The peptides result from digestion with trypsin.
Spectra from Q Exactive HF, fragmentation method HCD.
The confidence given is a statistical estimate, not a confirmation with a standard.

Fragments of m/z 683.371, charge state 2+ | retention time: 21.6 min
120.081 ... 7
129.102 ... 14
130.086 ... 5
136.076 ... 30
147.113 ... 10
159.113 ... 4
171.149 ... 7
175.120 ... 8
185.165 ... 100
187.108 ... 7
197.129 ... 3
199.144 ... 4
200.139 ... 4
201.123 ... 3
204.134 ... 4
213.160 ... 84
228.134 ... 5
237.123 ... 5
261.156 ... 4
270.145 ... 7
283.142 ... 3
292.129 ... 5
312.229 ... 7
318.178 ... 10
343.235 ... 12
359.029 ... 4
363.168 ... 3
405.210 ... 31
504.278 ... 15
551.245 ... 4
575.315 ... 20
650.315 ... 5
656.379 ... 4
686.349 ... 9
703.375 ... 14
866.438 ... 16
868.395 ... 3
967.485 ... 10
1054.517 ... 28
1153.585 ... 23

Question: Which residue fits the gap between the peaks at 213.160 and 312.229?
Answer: For a gap of 99.069, the match is valine (V), with residue mass 99.068.

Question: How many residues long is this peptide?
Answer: Length: 14 residues.

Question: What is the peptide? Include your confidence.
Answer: IVVSTYQAVSGGGK - very high

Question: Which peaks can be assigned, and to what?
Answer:
185.165 → a2
213.160 → b2
405.210 → y5
136.076 → imm(Y)
1054.517 → y11
1153.585 → y12
575.315 → y7
866.438 → y9
504.278 → y6
129.102 → y1-H2O
703.375 → y8
318.178 → y4
147.113 → y1
967.485 → y10
686.349 → y8-NH3
187.108 → y2-NH3
171.149 → internal-VV-CO
312.229 → b3
292.129 → internal-YQ
130.086 → y1-NH3
261.156 → y3
204.134 → y2
199.144 → internal-VV
363.168 → internal-YQA

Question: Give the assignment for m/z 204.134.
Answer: m/z 204.134 is assigned as y2, that is, the last 2 residues (GK), charge 1+.